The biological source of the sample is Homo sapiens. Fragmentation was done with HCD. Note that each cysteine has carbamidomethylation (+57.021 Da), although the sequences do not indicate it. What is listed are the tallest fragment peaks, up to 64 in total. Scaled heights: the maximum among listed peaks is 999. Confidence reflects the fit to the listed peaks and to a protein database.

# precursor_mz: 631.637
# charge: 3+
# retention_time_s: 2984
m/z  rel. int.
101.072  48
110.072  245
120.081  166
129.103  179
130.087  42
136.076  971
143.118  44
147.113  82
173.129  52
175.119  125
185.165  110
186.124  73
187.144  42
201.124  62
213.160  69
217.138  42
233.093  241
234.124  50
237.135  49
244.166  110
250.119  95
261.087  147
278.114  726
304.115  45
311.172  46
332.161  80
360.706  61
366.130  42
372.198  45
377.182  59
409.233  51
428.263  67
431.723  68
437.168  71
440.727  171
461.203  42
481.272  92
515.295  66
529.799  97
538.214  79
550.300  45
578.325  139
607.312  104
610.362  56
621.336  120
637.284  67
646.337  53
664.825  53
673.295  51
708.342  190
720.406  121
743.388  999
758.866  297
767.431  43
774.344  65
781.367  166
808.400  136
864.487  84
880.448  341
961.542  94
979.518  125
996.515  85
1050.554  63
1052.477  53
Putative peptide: YNVTSDYAVHPMSPVGR
Certainty: high
Chemical formula: C83H125N23O26S | Matched intensity: 65% | From protein: Pleckstrin homology domain-containing family A member 5 (PLEKHA5, Q9HAU0) | Taxon: Homo sapiens | Neutral mass: 1891.889 Da | Order taken from the database: Y1-N2, P14-G16
Ion assignments:
ion	m/z
Imm-H	110.072
Imm-Y	136.076
internal VT-CO	173.129
y1	175.119
internal VT	201.124
internal VH	237.135
a2	250.119
b2-NH3	261.087
b2	278.114
internal TSD	304.115
internal SDY	366.130
y7²⁺	372.198
b3	377.182
y4	428.263
y8-H2O²⁺	431.723
internal SDYA	437.168
y8²⁺	440.727
b4-NH3	461.203
y5	515.295
y11²⁺	607.312
y6	646.337
y12²⁺	664.825
y13²⁺	708.342
y7	743.388
y14²⁺	758.866
y15²⁺	808.400
y8	880.448
y9	979.518
y10	1050.554